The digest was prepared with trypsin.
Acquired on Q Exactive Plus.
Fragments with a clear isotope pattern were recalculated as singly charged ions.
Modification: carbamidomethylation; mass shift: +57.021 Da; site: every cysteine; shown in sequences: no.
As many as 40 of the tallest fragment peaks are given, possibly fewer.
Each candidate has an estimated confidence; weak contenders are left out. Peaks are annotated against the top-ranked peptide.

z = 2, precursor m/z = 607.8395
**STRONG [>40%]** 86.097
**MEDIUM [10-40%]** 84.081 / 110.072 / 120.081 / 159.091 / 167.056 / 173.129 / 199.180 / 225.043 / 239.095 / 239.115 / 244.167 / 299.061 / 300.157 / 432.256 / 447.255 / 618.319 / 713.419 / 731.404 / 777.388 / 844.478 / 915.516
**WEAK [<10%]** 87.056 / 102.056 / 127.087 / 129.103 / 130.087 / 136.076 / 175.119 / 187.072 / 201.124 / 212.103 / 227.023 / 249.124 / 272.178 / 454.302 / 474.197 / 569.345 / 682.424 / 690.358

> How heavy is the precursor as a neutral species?
(m/z − 1.00728) × 2 = 1213.664 Da.

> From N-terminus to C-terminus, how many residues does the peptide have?
Its length is 12 residues.

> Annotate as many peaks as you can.
86.097 [imm(L/I)]; 731.404 [y7]; 432.256 [y4]; 300.157 [b3]; 844.478 [y8]; 618.319 [y6]; 915.516 [y9]; 187.072 [b2]; 175.119 [y1]; 102.056 [imm(E)]

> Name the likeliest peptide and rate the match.
GELAILADSGIR
Est. probability: 99%

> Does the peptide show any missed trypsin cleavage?
Missed cleavages: none.

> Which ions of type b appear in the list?
b2 and b3.

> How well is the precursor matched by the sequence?
Calculated m/z 607.8406 implies an error of -1.8 ppm.

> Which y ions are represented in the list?
y1, y4, y6, y7, y8 and y9.